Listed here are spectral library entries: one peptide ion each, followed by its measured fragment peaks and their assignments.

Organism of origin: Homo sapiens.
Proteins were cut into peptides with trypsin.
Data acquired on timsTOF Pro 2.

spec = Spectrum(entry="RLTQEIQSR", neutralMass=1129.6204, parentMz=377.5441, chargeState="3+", peaks={198.120: 0.05, 244.145: 0.04, 262.151: (0.04, "y2"), 283.919: 0.04, 286.138: 0.05, 302.689: 0.04, 307.189: 0.04, 312.204: 0.04, 327.209: 0.05, 343.243: (0.10, "a3"), 353.232: (0.20, "b3-H2O"), 354.209: (0.05, "b3-NH3"), 355.182: 0.20, 370.260: 0.12, 371.243: (0.44, "b3"), 373.185: (0.30, "y3-NH3"), 379.216: 0.08, 388.265: 0.18, 390.207: (0.93, "y3"), 428.884: 0.06, 436.764: 0.05, 438.245: 0.09, 454.269: 0.05, 455.274: 0.11, 456.339: 0.04, 464.267: 0.06, 471.299: (0.15, "a4"), 482.277: (0.08, "b4-NH3"), 489.253: 0.11, 492.772: 0.05, 499.298: (0.42, "b4"), 503.292: (0.62, "y4"), 513.252: 0.05, 517.327: 0.04, 523.347: 0.04, 537.097: 0.05, 539.392: 0.04, 566.298: 0.08, 572.299: 0.04, 582.332: 0.05, 583.314: 0.13, 584.252: 0.05, 600.343: (1.00, "a5"), 602.342: 0.04, 610.253: 0.05, 611.313: (0.44, "b5-NH3"), 614.333: 0.21, 615.314: (0.14, "y5-NH3"), 628.340: (0.92, "b5"), 632.334: (0.45, "y5"), 634.335: 0.07, 660.365: 0.05, 664.328: 0.04, 675.280: 0.06, 678.441: 0.04, 713.425: 0.07, 725.359: 0.13, 742.427: 0.14, 770.377: 0.04, 811.572: 0.07, 827.504: 0.04, 971.562: 0.05, 1066.452: 0.14, 1094.598: 0.07})
Confidence: very high

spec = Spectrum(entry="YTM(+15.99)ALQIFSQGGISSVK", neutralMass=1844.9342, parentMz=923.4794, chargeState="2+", peaks={390.225: 0.03, 420.248: (0.03, "y4"), 436.185: 0.02, 465.203: 0.02, 483.187: (0.05, "b4"), 525.279: 0.03, 561.275: 0.02, 568.284: 0.05, 590.329: 0.04, 596.273: (0.11, "b5"), 613.307: 0.04, 627.829: 0.03, 647.369: (0.09, "y7"), 674.351: 0.03, 682.370: (0.03, "y13^2"), 687.353: 0.07, 706.321: (0.02, "b6-H2O"), 707.322: 0.03, 709.330: 0.03, 724.327: (0.11, "b6"), 726.382: 0.02, 753.878: 0.02, 775.431: (0.05, "y8"), 794.896: 0.03, 837.409: (0.15, "b7"), 843.396: 0.05, 849.789: 0.02, 850.417: 0.03, 852.366: 0.02, 862.454: (0.09, "y9"), 878.397: 0.03, 892.465: 0.11, 907.477: 0.02, 914.479: (0.03, "precursor-H2O^2"), 917.427: 0.02, 925.455: 0.18, 933.432: 0.02, 949.490: 0.03, 958.454: 0.02, 984.481: (0.06, "b8"), 1009.527: (0.22, "y10"), 1122.622: (0.11, "y11"), 1152.995: 0.02, 1172.571: 0.03, 1199.540: 0.04, 1233.651: (0.03, "y12-NH3"), 1235.544: 0.08, 1250.677: (0.20, "y12"), 1257.826: 0.03, 1319.652: 0.04, 1333.601: 0.02, 1367.655: 0.05, 1395.242: 0.04, 1434.670: 0.07, 1434.798: (0.03, "y14"), 1485.678: 0.02, 1531.661: 0.04, 1564.830: (0.02, "y15-NH3"), 1582.846: 0.08, 1781.909: 0.03, 1808.889: 0.09, 1828.908: 0.19, 1843.968: 0.03, 1845.898: 1.00})
Confidence: very high

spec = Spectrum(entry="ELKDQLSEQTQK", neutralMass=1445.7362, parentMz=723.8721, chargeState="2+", peaks={353.216: (0.01, "b3-H2O"), 486.264: (0.02, "b4"), 487.253: (0.01, "y4-NH3"), 504.277: (0.01, "y4"), 594.307: (0.01, "y10-NH3^2"), 602.806: (0.08, "y10^2"), 633.310: (0.01, "y5"), 649.289: 0.01, 671.788: 0.02, 680.309: 0.02, 691.340: 0.02, 692.785: 0.01, 699.411: 0.01, 704.335: 0.01, 715.371: (0.04, "precursor-NH3^2"), 720.351: (0.05, "y6"), 726.397: 0.01, 727.387: (0.03, "b6"), 818.393: 0.04, 833.432: (0.03, "y7"), 944.457: (0.02, "y8-NH3"), 961.480: (0.02, "y8"), 1071.560: 0.01, 1076.517: (0.07, "y9"), 1173.553: 0.02, 1197.576: 0.02, 1204.611: (0.02, "y10"), 1303.477: 0.01, 1317.716: (0.07, "y11"), 1382.666: 0.08, 1411.708: 0.05, 1428.731: 0.29, 1446.727: (1.00, "precursor")})
Confidence: very high